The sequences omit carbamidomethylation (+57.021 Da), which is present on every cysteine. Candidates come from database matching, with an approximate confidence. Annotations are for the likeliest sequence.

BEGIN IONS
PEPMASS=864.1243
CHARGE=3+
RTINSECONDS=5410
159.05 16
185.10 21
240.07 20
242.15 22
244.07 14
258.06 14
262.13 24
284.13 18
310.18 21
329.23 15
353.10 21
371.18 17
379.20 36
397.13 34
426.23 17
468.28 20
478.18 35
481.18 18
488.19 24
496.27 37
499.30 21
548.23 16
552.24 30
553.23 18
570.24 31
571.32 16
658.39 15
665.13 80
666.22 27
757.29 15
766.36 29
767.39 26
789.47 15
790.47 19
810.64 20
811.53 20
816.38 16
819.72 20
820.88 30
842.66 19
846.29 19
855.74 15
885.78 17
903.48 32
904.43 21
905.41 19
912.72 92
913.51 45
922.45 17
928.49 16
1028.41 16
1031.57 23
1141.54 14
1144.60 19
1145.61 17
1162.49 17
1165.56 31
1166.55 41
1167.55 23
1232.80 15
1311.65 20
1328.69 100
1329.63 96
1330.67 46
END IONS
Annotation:
b2-H2O	240.07
y2-H2O	244.07
b2	258.06
y2	262.13
b3-H2O	353.10
b3	371.18
b4-H2O	481.18
y4	488.19
b4	499.30
b5-H2O	552.24
b5	570.24
b5+i	571.32
y6	658.39
y12^2	665.13
b7	766.36
y7	789.47
y8	903.48
y8+i	904.43
y17^2	912.72
y9	1031.57
y10	1144.60
y10+i	1145.61
b11	1162.49
y22^2	1166.55
y12-NH3	1311.65
y12	1328.69
y12+i	1329.63
Ranked matches:
  EQLQAPVPPDSVPSLQNMGLLLDK isolated at M+1	very likely
PTMs: none
Elemental formula: C114H189N29O37S
Source protein: Pre-B-cell leukemia transcription factor-interacting protein 1 (PBXIP1, Q96AQ6)

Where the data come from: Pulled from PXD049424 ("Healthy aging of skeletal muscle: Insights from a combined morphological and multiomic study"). The material is from Homo sapiens. Enzyme: trypsin. Instrument and fragmentation method: Orbitrap Fusion Lumos, HCD. Fragment masses are of low resolution, good to about 0.5 m/z.